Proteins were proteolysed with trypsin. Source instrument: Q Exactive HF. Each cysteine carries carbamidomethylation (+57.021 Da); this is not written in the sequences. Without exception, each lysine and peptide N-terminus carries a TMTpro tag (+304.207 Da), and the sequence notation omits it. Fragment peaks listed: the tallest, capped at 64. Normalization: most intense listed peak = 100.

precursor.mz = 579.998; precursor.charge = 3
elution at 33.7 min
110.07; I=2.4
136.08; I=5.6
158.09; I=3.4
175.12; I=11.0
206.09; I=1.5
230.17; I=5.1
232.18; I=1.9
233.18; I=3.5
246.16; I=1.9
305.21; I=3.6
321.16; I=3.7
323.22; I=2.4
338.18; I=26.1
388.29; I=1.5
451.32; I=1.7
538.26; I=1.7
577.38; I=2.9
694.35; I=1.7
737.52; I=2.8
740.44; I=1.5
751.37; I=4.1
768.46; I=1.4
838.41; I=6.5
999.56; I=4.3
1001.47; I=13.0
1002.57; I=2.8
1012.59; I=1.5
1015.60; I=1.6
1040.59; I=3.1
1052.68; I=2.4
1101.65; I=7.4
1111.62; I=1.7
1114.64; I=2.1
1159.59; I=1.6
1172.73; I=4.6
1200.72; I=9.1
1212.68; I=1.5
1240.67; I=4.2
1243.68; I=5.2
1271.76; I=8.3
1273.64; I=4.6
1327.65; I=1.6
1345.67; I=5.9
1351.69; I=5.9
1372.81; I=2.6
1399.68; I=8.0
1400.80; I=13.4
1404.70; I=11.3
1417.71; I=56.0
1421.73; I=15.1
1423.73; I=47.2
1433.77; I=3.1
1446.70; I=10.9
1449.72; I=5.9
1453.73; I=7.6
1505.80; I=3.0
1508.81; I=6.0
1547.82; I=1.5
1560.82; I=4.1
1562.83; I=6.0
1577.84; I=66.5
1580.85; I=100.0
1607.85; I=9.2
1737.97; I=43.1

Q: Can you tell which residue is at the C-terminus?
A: R, that is, arginine.

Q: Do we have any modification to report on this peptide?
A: No modification to report.

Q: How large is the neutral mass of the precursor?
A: The value is 1736.972 Da, the product of (m/z − 1.00728) and 3.

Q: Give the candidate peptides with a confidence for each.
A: KYSGGVAEYR
Confidence in the match: 0.99

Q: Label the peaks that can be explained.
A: y1+ +R 175.12, y2+ +Y 338.18, y4+ +AE 538.26, y6+ +GV 694.35, y7+ +G 751.37, y8+ +S 838.41, y9+ +Y 1001.47, b1+ +K 737.52, b5+ 1101.65, b6+ +V 1200.72, b7+ +A 1271.76, b8+ +E 1400.80, y1-NH3+ 158.09, y2-NH3+ 321.16, a6+ 1172.73, a8+ 1372.81, prec+ 1737.97, imm. Y 136.08, cleaved tag 305.21

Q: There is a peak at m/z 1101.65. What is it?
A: m/z 1101.65 corresponds to b5+, i.e. the first 5 residues (KYSGG), charge 1+.

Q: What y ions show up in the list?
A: y1, y2, y4, y6, y7, y8 and y9.